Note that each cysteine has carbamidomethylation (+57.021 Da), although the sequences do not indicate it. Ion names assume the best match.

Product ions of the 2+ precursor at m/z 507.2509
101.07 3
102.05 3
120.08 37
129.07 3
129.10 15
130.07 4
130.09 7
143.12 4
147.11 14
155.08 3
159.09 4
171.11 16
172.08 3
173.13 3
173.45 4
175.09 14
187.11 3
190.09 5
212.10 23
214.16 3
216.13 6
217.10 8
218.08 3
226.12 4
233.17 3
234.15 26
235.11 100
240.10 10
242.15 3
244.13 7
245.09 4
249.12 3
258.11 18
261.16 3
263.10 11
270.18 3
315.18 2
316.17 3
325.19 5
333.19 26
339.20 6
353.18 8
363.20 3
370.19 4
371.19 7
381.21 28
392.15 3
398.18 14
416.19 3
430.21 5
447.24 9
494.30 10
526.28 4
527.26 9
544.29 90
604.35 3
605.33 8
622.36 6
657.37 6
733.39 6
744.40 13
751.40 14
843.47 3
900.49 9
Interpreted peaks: imm(Q) (101.07) | imm(E) (102.05) | imm(F) (120.08) | y1-H2O (129.10) | y1-NH3 (130.09) | y1 (147.11) | int QI-CO (214.16) | y2-H2O (216.13) | int IF-CO (233.17) | y2 (234.15) | a2 (235.11) | int EQ-H2O (240.10) | int QI (242.15) | b2-H2O (245.09) | int EQ (258.11) | int IF (261.16) | b2 (263.10) | int EQI-H2O (353.18) | y3-H2O (363.20) | int EQI (371.19) | y3 (381.21) | b3 (392.15) | y4 (494.30) | y5-H2O (604.35) | y5-NH3 (605.33) | y5 (622.36) | y6-H2O (733.39) | y6 (751.40)
Match: DFEQIFSK - very strong
Modified residues: none | Formula: C47H68N10O15 | Theoretical neutral mass: 1012.4866 Da | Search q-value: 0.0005 | Source protein: Polysaccharide deacetylase (HMPREF0397_1955, D5RFH0) | Neutral mass: 1012.487 Da | Order taken from the database: D1-F2
Likely co-fragmented peptide: LGVSIPNWK/2 at m/z 507.29, with b2 (171.11) | b3 (270.18) | y2 (333.19) | y3 (447.24) | y4 (544.29) | y5 (657.37) | y6 (744.40) | y7 (843.47) | y8 (900.49)

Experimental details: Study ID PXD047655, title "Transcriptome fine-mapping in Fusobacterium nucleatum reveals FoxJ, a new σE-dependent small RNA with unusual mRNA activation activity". Species: Fusobacterium nucleatum subsp. nucleatum ATCC 23726. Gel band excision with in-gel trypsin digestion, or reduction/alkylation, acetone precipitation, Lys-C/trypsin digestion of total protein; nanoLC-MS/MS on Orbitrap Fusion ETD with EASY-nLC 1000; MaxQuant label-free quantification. Sample details: strain: ATCC 23726; material: cells; genome: NZ_CP028109.1. The protein sample was treated with trypsin for digestion. Spectra were acquired by HCD fragmentation; the instrument was Orbitrap Fusion.